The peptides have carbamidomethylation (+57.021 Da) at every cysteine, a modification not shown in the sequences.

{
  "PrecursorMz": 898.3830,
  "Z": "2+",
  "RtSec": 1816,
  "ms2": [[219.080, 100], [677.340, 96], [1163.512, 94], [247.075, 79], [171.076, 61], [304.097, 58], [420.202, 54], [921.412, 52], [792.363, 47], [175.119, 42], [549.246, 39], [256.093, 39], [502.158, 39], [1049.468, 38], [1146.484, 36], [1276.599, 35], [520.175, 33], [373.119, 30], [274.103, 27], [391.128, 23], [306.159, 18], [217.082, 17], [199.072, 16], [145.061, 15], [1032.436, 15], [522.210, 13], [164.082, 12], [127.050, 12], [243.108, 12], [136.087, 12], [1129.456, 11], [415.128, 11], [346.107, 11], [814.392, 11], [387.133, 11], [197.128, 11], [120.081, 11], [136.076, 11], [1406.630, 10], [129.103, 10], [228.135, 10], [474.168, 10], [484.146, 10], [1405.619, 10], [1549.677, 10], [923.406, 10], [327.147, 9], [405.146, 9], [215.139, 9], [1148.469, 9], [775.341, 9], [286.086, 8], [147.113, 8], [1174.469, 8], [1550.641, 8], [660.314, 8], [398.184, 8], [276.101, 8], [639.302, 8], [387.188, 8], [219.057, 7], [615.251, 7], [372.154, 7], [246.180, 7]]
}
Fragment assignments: 127.050 -> internal-GS-H2O, 145.061 -> internal-GS, 175.119 -> y1, 199.072 -> internal-SE-H2O, 217.082 -> internal-SE, 219.080 -> a2, 228.135 -> internal-IN, 243.108 -> internal-NQ, 247.075 -> b2, 256.093 -> internal-GSE-H2O, 274.103 -> internal-GSE, 276.101 -> a3, 286.086 -> b3-H2O, 304.097 -> b3, 306.159 -> y2, 372.154 -> internal-NQE, 373.119 -> b4-H2O, 387.188 -> internal-GSEI, 391.128 -> b4, 405.146 -> internal-MGSE, 420.202 -> y3, 502.158 -> b5-H2O, 520.175 -> b5, 549.246 -> y4, 660.314 -> y5-NH3, 677.340 -> y5, 775.341 -> y13++, 792.363 -> y6, 921.412 -> y7, 1032.436 -> y8-NH3, 1049.468 -> y8, 1146.484 -> y9-NH3, 1163.512 -> y9, 1276.599 -> y10, 1549.677 -> y13
Call: DMGSEINQEDKENMR (99%)
Mods: none | Molecular formula: C69H114N22O30S2 | Monoisotopic mass: 1794.7513 Da | Share of listed intensity explained: 77% | Bonds covered: 13 of 14 | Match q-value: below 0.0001 | From protein: Membrane protein (PMI0614, B4ESV4) | Residues: 193-207 | Neutral mass: 1794.751 Da | Order not shown by the fragments: D1-M2

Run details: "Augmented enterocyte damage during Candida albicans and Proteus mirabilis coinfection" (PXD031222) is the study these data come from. Species in the dataset: Candida albicans and Proteus mirabilis HI4320. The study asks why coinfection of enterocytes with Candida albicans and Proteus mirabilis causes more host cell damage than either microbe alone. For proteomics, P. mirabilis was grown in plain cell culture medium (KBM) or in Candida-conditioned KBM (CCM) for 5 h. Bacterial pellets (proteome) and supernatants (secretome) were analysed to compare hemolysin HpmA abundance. Conditions of this sample: strain: HI4320; medium: KBM cell culture medium; treatment: none (unconditioned medium); time: 5 h. Digestion was done with trypsin. MS used: Q Exactive HF.